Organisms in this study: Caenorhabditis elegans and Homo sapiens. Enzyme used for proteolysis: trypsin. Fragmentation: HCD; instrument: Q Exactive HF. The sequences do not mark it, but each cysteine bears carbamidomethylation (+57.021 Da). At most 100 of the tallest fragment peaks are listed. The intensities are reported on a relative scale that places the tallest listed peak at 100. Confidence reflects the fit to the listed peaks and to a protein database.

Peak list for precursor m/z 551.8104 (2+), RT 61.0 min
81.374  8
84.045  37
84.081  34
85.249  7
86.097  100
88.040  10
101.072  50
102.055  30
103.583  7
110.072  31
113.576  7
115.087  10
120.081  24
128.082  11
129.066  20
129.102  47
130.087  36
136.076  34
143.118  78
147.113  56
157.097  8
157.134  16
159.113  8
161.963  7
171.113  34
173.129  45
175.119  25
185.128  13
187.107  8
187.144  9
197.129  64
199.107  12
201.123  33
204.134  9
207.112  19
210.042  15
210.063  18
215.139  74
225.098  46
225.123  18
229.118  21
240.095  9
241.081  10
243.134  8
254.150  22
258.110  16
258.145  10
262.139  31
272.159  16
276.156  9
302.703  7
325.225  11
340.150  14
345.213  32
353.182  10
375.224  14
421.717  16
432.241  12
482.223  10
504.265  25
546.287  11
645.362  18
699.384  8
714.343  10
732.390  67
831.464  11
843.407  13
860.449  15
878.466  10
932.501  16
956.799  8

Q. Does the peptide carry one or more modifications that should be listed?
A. No, none to report.

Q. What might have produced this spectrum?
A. GITVSVNSPTK, almost certain, 99%

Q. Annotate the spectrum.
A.
m/z 84.081: K-NH3 immonium
m/z 86.097: L/I immonium
m/z 129.102: y1-H2O
m/z 130.087: y1-NH3
m/z 143.118: a2
m/z 147.113: y1
m/z 171.113: b2
m/z 254.150: b3-H2O
m/z 272.159: b3
m/z 345.213: y3
m/z 432.241: y4
m/z 546.287: y5
m/z 645.362: y6
m/z 732.390: y7
m/z 831.464: y8
m/z 932.501: y9

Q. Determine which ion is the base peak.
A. Identity of m/z 86.097: L/I immonium - the immonium ion of leucine or isoleucine.